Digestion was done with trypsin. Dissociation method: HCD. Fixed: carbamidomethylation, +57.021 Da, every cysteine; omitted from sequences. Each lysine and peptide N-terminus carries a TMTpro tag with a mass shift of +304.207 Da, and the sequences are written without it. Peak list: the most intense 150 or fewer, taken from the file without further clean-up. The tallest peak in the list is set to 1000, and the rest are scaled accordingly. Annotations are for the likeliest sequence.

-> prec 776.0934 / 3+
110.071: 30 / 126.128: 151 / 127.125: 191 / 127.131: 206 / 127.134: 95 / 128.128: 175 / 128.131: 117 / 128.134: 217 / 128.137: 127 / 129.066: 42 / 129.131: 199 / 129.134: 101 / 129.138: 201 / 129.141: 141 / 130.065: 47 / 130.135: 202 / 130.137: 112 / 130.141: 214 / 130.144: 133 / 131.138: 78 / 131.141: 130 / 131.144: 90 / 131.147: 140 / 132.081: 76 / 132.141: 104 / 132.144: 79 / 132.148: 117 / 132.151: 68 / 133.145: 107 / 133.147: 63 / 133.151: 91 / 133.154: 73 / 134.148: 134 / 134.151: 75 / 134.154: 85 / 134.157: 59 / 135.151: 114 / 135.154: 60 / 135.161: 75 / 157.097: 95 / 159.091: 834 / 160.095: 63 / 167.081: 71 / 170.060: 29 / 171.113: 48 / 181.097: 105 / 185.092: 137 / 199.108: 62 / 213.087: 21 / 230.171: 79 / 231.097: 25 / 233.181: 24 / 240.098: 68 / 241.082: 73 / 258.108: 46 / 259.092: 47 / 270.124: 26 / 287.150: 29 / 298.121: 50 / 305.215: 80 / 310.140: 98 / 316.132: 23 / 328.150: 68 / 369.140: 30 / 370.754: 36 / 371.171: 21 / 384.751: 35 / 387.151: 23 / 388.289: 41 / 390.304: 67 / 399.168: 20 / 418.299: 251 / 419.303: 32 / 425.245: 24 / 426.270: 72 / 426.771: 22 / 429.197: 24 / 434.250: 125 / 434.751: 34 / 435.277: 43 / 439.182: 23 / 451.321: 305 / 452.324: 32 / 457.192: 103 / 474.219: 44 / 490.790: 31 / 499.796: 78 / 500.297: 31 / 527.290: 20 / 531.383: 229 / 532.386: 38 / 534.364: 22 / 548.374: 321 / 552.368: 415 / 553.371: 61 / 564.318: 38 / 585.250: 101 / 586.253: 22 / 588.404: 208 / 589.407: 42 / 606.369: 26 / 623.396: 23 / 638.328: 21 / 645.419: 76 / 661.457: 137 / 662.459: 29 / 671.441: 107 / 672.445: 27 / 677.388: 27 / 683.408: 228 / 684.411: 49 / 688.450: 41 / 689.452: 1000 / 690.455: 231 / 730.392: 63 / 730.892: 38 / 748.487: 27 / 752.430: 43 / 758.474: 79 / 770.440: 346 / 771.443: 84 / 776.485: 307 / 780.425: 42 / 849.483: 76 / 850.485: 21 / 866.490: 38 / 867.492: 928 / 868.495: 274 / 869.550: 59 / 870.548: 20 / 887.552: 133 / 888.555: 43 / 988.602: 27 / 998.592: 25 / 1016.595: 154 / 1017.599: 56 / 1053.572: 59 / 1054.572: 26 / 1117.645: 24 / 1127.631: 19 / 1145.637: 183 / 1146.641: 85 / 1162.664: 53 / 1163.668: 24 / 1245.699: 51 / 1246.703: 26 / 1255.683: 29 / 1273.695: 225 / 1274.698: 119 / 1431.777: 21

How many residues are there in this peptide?
The peptide is 15 residues long.

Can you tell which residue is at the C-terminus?
Lysine (K)

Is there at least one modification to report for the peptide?
Negative.

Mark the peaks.
y1 +K: 451.32
y2 +T: 552.37
y3 +M: 683.41
y4 +S: 770.44
y5 +P: 867.49
y5++: 434.25
y6 +W: 1053.57
y6++: 527.29
b1 +L: 418.30
b2 +L: 531.38
b3 +G: 588.40
b4 +T: 689.45
b6 +PT: 887.55
b7 +E: 1016.60
b8 +E: 1145.64
b9 +Q: 1273.70
y4-H2O: 752.43
y5-H2O: 849.48
y5-H2O++: 425.25
b4-H2O: 671.44
b7-H2O: 998.59
b8-H2O: 1127.63
b9-H2O: 1255.68
a1: 390.30
a4: 661.46
a7: 988.60
a8: 1117.65
a9: 1245.70
internal PS-CO: 157.10
internal PS-H2O: 167.08
internal LG: 171.11
internal TP-H2O: 181.10
internal PS: 185.09
internal TP: 199.11
internal TE-H2O: 213.09
internal TE: 231.10
internal EQ-H2O: 240.10
internal EE-H2O: 241.08
internal EQ: 258.11
internal EE: 259.09
internal PSM-H2O: 298.12
internal PTE-H2O: 310.14
internal PSM: 316.13
internal PTE: 328.15
internal EEQ-H2O: 369.14
internal WPS: 371.17
internal EEQ: 387.15
internal TPTE: 429.20
internal PTEE: 457.19
internal PTEEQ: 585.25
imm(W): 159.09
tag ion: 305.22
reporter: 126.13
reporter: 127.13
reporter: 127.13
reporter: 127.13
reporter: 128.13
reporter: 128.13
reporter: 128.13
reporter: 128.14
reporter: 129.13
reporter: 129.13
reporter: 129.14
reporter: 129.14
reporter: 130.14
reporter: 130.14
reporter: 130.14
reporter: 130.14
reporter: 131.14
reporter: 131.14
reporter: 131.14
reporter: 131.15
reporter: 132.14
reporter: 132.14
reporter: 132.15
reporter: 132.15
reporter: 133.15
reporter: 133.15
reporter: 133.15
reporter: 133.15
reporter: 134.15
reporter: 134.15
reporter: 134.15
reporter: 134.16
reporter: 135.15
reporter: 135.15
reporter: 135.16
imm(W) 13C: 160.10
b1 13C: 419.30
y5++ 13C: 434.75
y1 13C: 452.32
b2 13C: 532.39
y2 13C: 553.37
internal PTEEQ 13C: 586.25
b3 13C: 589.41
a4 13C: 662.46
b4-H2O 13C: 672.45
y3 13C: 684.41
b4 13C: 690.46
y4 13C: 771.44
y5-H2O 13C: 850.49
y5 13C: 868.50
b6 13C: 888.56
b7 13C: 1017.60
y6 13C: 1054.57
b8 13C: 1146.64
a9 13C: 1246.70
b9 13C: 1274.70

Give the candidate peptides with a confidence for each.
LLGTPTEEQWPSMTK
ID confidence: very strong, 99%
Alternative assignments: none

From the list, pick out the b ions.
b1, b2, b3, b4, b6, b7, b8 and b9.